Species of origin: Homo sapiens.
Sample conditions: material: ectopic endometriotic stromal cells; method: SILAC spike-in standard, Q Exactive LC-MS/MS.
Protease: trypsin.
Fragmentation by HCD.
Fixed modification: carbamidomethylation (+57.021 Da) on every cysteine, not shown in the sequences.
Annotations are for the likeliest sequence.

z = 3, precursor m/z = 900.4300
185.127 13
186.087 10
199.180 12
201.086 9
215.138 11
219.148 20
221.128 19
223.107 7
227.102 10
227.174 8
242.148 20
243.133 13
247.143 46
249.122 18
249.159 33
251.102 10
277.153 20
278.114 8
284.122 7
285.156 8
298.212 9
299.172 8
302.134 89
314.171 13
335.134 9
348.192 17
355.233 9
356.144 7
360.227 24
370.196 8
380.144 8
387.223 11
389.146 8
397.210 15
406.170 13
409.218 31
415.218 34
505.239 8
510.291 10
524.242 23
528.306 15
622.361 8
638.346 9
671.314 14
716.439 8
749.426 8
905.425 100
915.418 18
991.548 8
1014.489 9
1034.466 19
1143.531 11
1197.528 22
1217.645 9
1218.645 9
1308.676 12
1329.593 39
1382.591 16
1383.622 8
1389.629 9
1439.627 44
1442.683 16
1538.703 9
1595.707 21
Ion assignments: 409.218 y(3); 524.242 y(4); 671.314 y(5); 905.425 y(7); 1034.466 y(8); 1197.528 y(9); 1382.591 y(11); 1439.627 y(12); 1538.703 y(13); 1595.707 y(14); 302.134 b(3); 415.218 b(4); 528.306 b(5); 1014.489 b(19)(2+); 284.122 b(3)-18; 397.210 b(4)-18; 510.291 b(5)-18; 638.346 b(6)-18; 387.223 a(4); 186.087 int. AN; 199.180 int. LL-28; 201.086 int. AE; 215.138 int. EL-28; 227.102 int. EP; 227.174 int. LL; 242.148 int. LQ; 243.133 int. EL; 278.114 int. NY; 285.156 int. VAN; 299.172 int. QVA; 314.171 int. AEL; 335.134 int. NYG; 355.233 int. LLQ; 406.170 int. ANYG
Assignment: TAELLQVANYGVGGQYEPHFDFSR via the M+1 peak [possible, 40%]; TAELLQVAN(deam)YGVGGQYEPHFDFSR [possible, 40%]; TAELLQ(deam)VANYGVGGQYEPHFDFSR [unlikely, 5%]